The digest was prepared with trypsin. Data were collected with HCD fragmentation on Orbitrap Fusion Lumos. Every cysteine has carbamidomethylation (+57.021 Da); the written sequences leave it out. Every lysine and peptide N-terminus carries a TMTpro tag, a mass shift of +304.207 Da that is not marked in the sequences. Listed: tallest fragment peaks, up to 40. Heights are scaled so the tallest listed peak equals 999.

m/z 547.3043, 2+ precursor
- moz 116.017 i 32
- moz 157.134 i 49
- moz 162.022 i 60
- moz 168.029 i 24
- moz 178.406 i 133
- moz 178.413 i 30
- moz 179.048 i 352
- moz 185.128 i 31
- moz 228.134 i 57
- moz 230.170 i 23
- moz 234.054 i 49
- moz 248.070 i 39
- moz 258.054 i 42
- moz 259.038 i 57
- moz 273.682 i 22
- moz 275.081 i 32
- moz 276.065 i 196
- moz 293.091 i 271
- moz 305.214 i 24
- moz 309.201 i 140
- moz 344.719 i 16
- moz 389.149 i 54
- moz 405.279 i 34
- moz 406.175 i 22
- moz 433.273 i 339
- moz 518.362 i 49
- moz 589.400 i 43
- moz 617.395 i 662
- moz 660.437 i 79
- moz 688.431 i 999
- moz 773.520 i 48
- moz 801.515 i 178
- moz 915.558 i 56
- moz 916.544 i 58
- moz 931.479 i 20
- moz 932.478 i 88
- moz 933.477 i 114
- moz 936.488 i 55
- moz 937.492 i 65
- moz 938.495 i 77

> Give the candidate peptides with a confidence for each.
1. QLAALNC (firm)

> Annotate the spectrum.
688.431 (b4), 617.395 (b3), 179.048 (y1), 433.273 (b1), 293.091 (y2), 276.065 (y2-NH3), 801.515 (b5), 660.437 (a4), 228.134 (int. LN), 915.558 (b6), 389.149 (y3-NH3), 157.134 (int. LA-CO), 518.362 (a2), 773.520 (a5), 589.400 (a3), 405.279 (a1), 275.081 (y2-H2O), 185.128 (int. LA), 305.214 (cleaved tag), 406.175 (y3)

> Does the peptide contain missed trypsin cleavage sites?
The peptide contains none.

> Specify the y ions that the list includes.
y1, y2 and y3.